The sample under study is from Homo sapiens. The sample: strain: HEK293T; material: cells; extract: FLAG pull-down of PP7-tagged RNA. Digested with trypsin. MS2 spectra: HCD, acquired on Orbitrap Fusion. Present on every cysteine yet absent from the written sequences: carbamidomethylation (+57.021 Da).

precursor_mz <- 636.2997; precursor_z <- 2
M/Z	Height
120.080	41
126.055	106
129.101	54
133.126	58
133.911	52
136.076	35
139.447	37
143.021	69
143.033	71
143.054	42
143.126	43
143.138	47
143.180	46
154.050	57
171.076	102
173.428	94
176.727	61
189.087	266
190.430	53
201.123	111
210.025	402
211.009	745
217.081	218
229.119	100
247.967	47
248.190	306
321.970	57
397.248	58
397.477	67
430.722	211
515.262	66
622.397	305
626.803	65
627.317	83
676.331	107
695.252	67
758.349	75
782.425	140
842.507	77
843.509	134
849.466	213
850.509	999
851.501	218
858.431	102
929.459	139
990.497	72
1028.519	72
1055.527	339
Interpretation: SEGSEYEEIPK[Label:2H(4)]
How sure: long shot
Competing matches: SEGSEYEELPK[Label:2H(4)], long shot
Measured neutral mass: 1270.585 Da
Matched peaks, taking the likeliest candidate: 248.190 [y2]; 782.425 [y6]; 1055.527 [y9]; 217.081 [b2]; 133.126 [y1-H2O]; 189.087 [a2]; 136.076 [Y immonium]